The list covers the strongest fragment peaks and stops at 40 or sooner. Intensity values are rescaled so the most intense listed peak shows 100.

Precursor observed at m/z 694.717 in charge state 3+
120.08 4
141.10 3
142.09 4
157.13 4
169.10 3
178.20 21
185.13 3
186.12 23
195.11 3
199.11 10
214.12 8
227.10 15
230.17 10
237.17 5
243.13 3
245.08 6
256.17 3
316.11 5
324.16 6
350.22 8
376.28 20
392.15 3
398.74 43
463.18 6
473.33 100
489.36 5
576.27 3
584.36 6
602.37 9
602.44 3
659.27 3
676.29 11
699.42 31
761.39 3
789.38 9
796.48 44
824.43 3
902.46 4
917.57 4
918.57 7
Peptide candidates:
  NVFDEAILAALEPPEPK[+229.1629] 99%
PTMs: a TMT 6/10/11-plex tag on K17 | Formula: C93[13C]4H153N20[15N]O29 | Calculated mass: 2081.1248 Da | Share of listed intensity explained: 88% | Species: Mus musculus | Order not fixed by the main ion series: N1-V2, F3-A6, A9-E12
Fragment matches: y1+ = 376.28, y2+ = 473.33, y2++ = 237.17, y3+ = 602.37, y4+ = 699.42, y4++ = 350.22, y5+ = 796.48, y5++ = 398.74, b2+ = 214.12, b6+ = 676.29, b7+ = 789.38, b8+ = 902.46, y3-H2O+ = 584.36, b6-NH3+ = 659.27, a2+ = 186.12, a7+ = 761.39, internal AI-CO = 157.13, internal AI = 185.13, internal PP = 195.11, internal EP-CO = 199.11, internal EP = 227.10, internal LE = 243.13, internal DE = 245.08, internal LAA = 256.17, internal DEA = 316.11, internal EPP = 324.16, internal FDE = 392.15, internal FDEA = 463.18, imm(F) = 120.08, cleaved tag = 230.17

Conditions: Sample species: Mus musculus. Sample conditions: run type: fraction series; material: liver; genotype: Hlcs floxed; time: 24 h fasted; tmt mix: eGFP-injected control and iCre-injected Hlcs liver knockout; fraction: 14. Digestion enzyme: trypsin. MS instrument: Orbitrap Fusion Lumos | fragmentation: HCD.